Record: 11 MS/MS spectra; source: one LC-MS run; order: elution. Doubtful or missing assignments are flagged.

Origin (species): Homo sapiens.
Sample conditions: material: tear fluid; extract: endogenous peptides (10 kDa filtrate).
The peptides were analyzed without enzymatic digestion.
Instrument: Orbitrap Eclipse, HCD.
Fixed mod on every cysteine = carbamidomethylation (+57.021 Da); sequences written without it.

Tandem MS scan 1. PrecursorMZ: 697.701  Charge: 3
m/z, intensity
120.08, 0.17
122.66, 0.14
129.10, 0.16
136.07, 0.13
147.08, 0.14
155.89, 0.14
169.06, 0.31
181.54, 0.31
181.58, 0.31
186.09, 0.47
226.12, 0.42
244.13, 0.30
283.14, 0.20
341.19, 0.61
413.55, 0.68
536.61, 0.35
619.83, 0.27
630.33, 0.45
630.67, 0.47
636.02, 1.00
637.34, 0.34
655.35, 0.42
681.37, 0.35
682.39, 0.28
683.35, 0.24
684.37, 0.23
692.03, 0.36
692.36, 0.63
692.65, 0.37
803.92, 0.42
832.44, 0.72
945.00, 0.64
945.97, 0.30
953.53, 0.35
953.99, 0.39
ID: GQPQGPPRPPQGGRPSRPPQ, 90%
Peak identities:
147.08 → y1
169.06 → b2-NH3
186.09 → b2
226.12 → y2-H2O
244.13 → y2
283.14 → b3
341.19 → y3
637.34 → y12++
681.37 → y6
692.03 → precursor-NH3+++
692.36 → precursor-NH3+++ M+1
803.92 → y15-NH3++
832.44 → y16-NH3++
945.00 → y18-NH3++
953.53 → y18++

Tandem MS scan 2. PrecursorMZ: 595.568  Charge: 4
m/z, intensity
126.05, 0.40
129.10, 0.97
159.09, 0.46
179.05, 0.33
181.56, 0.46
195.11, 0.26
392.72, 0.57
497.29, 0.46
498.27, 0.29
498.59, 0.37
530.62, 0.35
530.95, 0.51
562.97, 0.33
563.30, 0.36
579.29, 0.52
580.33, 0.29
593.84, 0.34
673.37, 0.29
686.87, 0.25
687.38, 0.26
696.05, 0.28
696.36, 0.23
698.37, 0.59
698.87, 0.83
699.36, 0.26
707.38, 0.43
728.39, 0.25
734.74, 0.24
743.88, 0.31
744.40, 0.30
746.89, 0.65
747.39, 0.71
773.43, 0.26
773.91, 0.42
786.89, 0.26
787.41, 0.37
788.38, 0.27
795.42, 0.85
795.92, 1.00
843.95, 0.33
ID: AVVRRSDTSLTWNSVKGKKSC, 90%
Peak identities:
159.09 → W immonium
179.05 → y1
392.72 → b7++
579.29 → y5
686.87 → b12++
687.38 → b12++ M+1
707.38 → y6
743.88 → b13++
787.41 → b14++

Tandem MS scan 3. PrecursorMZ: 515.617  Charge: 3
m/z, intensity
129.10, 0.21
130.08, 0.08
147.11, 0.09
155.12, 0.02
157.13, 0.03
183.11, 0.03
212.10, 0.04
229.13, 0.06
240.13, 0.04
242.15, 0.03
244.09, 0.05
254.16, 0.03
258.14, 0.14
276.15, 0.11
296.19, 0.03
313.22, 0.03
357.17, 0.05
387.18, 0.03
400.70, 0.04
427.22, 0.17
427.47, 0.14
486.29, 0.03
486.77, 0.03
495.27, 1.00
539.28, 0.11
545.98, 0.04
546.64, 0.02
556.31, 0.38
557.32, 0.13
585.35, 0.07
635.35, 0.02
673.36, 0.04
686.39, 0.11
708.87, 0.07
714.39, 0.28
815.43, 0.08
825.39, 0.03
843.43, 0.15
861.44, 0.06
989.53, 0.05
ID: KAIQDPRLFAEEK, 99%
Peak identities:
129.10 → y1-H2O
130.08 → y1-NH3
147.11 → y1
183.11 → b2-NH3
242.15 → IQ internal
244.09 → QD internal
254.16 → PR internal
258.14 → y2-H2O
276.15 → y2
296.19 → b3-NH3
313.22 → b3
357.17 → IQD internal
387.18 → y3-H2O
486.77 → y8-NH3++
495.27 → y8++
539.28 → b5-NH3
556.31 → b5
585.35 → PRLFA internal
635.35 → b11++
673.36 → y11++
708.87 → y12++
714.39 → PRLFAE internal
989.53 → y8

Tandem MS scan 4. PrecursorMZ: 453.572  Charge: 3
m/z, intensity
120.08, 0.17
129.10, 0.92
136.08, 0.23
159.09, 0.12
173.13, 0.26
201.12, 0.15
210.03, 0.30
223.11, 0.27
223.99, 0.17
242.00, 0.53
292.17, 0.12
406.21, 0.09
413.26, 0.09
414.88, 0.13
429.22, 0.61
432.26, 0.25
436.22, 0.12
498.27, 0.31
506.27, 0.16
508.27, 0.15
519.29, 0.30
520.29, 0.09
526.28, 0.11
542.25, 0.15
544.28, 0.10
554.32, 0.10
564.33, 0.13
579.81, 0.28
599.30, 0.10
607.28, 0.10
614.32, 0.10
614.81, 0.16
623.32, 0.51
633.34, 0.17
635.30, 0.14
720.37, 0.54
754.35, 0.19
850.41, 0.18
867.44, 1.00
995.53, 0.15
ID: LSYKFSNSGSRI, 99%
Peak identities:
120.08 → F immonium
136.08 → Y immonium
173.13 → a2
201.12 → b2
292.17 → YK internal
432.26 → y4
498.27 → y9++
519.29 → y5
579.81 → y10++
614.32 → b11++
614.81 → y11-NH3++
623.32 → y11++
633.34 → y6
720.37 → y7
850.41 → y8-NH3
867.44 → y8
995.53 → y9

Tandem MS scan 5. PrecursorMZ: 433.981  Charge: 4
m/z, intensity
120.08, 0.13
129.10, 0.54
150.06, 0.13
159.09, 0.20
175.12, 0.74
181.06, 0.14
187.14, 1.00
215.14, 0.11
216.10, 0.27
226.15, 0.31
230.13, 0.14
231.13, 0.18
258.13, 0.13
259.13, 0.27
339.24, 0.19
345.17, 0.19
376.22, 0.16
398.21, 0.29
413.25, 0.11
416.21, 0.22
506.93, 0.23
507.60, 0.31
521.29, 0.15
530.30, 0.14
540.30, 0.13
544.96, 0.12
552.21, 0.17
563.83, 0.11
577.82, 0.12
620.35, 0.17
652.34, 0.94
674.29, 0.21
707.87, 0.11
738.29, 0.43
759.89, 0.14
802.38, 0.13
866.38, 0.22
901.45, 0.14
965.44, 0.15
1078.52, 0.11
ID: TLSQPKIVKWDRDM(ox), 98%
Peak identities:
159.09 → W immonium
187.14 → a2
215.14 → b2
216.10 → SQ internal
226.15 → PK internal
339.24 → PKI internal
376.22 → b7-NH3++
506.93 → y12+++
552.21 → y4
620.35 → y10-CH4SO++
652.34 → y10++
674.29 → y5-CH4SO
707.87 → y11-NH3++
738.29 → y5
759.89 → y12++
802.38 → y6-CH4SO
866.38 → y6
965.44 → y7
1078.52 → y8

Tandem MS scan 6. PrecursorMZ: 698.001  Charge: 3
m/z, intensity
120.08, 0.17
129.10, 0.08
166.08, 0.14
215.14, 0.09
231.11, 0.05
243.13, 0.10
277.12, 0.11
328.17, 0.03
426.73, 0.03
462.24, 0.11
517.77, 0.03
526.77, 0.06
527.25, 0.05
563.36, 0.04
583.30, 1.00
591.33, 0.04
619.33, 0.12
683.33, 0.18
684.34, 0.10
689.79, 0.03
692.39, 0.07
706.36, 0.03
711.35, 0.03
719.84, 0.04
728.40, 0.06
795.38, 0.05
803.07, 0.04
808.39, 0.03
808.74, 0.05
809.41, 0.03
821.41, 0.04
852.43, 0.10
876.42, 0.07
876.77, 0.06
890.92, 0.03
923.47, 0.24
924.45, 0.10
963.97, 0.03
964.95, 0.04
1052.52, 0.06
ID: KGM(ox)HGGVPGGKQFIENGSEF, 60%
Peak identities:
120.08 → F immonium
166.08 → y1
277.12 → y2-H2O
619.33 → b7-CH4SO
683.33 → b7
876.42 → b10-H2O
890.92 → b18-NH3++
963.97 → b19++

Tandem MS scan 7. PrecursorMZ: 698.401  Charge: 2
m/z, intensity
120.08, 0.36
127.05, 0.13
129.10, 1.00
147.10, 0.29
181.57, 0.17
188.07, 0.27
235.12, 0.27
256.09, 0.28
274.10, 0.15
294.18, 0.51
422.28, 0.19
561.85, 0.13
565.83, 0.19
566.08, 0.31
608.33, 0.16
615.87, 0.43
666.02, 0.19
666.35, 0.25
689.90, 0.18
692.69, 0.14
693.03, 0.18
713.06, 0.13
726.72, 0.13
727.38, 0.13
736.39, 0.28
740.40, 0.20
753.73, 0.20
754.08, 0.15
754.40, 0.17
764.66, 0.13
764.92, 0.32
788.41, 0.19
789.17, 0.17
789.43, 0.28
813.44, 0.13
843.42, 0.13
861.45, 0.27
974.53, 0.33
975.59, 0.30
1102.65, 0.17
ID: GSEFAQKLLKKF, 90%
Peak identities:
120.08 → F immonium
127.05 → b2-H2O
256.09 → b3-H2O
274.10 → b3
294.18 → y2
422.28 → y3
561.85 → y9++
615.87 → b11++
689.90 → precursor-NH3++
843.42 → b8-H2O
861.45 → b8
974.53 → b9

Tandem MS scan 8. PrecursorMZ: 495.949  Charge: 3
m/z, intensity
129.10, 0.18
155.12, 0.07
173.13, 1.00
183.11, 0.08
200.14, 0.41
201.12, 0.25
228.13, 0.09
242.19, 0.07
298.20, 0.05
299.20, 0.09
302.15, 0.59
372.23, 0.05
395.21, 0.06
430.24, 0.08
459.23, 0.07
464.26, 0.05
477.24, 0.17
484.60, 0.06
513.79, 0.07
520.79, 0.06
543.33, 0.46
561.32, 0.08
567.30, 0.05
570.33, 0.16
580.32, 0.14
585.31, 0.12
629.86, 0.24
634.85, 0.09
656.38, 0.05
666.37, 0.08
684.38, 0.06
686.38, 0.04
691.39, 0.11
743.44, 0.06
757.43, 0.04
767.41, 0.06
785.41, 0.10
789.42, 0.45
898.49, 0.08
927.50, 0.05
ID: NLVNFHRMIKLT, 60%
Peak identities:
200.14 → a2
228.13 → b2
299.20 → a3
580.32 → y9++
629.86 → y10++

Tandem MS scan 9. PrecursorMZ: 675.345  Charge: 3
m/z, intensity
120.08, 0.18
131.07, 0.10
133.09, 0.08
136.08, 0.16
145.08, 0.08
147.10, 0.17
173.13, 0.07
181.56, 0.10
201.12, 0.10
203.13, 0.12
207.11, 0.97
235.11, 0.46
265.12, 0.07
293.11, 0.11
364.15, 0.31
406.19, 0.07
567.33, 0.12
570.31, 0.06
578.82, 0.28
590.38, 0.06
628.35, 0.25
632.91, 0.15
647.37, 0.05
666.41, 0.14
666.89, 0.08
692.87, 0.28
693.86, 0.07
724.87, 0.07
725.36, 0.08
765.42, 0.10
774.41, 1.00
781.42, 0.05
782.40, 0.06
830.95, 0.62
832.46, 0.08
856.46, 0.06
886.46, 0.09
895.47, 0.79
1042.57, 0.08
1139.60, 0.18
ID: SFEIYEVPWENRRSLV, 90%
Peak identities:
120.08 → F immonium
136.08 → Y immonium
207.11 → a2
235.11 → b2
265.12 → YE-CO internal
293.11 → YE internal
364.15 → b3
570.31 → y9-NH3++
578.82 → y9++
628.35 → y10++
692.87 → y11++
774.41 → y12++
830.95 → y13++
856.46 → y7-NH3
886.46 → y14-H2O++
895.47 → y14++
1139.60 → y9-NH3

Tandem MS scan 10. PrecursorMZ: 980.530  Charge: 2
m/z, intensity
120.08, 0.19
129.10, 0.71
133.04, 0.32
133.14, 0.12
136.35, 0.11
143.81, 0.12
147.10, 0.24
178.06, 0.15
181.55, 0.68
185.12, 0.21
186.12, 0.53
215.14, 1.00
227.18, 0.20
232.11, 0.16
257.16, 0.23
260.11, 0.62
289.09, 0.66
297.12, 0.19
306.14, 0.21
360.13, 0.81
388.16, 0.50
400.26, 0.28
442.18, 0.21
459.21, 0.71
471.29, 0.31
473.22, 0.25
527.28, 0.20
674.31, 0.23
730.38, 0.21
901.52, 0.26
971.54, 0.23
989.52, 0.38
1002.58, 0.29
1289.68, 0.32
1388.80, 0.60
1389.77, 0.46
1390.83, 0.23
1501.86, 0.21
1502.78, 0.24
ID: VCQALGSEITGFLLAGKPV, 90%
Peak identities:
120.08 → F immonium
133.04 → C(cam) immonium
215.14 → y2
232.11 → a2
260.11 → b2
306.14 → TGF internal
360.13 → CQA internal
388.16 → b3
400.26 → y4
442.18 → b4-NH3
459.21 → b4
471.29 → y5
971.54 → precursor-H2O++
1002.58 → y10
1388.80 → y14
1501.86 → y15

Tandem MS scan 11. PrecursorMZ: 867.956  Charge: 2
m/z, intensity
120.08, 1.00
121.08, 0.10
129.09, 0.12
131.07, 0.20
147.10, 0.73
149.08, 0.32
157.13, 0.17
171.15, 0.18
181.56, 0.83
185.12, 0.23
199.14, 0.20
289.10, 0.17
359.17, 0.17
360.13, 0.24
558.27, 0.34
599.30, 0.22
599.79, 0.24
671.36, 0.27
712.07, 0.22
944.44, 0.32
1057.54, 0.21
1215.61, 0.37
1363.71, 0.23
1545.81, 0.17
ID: VVCQALGSEITGFLLAG, 90%
Peak identities:
120.08 → F immonium
171.15 → a2
199.14 → b2
289.10 → CQ internal
359.17 → b3
360.13 → CQA internal
558.27 → b5
671.36 → b6
944.44 → b9
1057.54 → b10
1215.61 → b12